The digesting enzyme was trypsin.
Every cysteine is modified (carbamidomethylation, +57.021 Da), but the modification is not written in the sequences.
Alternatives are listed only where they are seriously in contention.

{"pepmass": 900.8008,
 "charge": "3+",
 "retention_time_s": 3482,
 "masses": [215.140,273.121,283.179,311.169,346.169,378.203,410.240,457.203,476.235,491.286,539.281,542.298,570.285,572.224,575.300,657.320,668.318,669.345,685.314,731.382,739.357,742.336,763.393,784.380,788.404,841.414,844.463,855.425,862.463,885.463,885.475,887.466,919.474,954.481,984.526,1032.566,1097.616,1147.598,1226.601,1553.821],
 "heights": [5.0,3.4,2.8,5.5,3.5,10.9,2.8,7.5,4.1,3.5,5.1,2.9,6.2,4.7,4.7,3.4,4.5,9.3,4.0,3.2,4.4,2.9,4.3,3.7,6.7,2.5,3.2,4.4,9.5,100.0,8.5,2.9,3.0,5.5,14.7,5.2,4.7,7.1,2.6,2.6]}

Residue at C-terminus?
Lysine, K.

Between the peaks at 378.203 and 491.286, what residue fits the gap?
Subtraction gives 113.083, which matches the residue mass of leucine or isoleucine (L/I) (113.084).

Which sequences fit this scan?
  TIYISGQVGLDPSSGQLVPGGVVEEAK (prob. 99%)

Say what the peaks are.
b2 215.14
int SGQ 273.12
int VPGG 311.17
b3 378.20
int PGGVV 410.24
int PSSGQ 457.20
y4 476.24
b4 491.29
int PGGVVE 539.28
int PSSGQL 570.29
y5 575.30
y7 731.38
b7 763.39
y8 788.40
b8-H2O 844.46
b8 862.46
y9 885.46
b9 919.47
y10 984.53
b10 1032.57
y11 1097.62
b11 1147.60
y16 1553.82

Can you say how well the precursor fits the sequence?
From the calculated m/z, 900.8079, an error of -7.8 ppm follows.

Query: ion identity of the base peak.
The peak at m/z 885.463 is the ion y9, which here means the last 9 residues (PGGVVEEAK), charge 1+.

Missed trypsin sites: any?
The peptide contains none.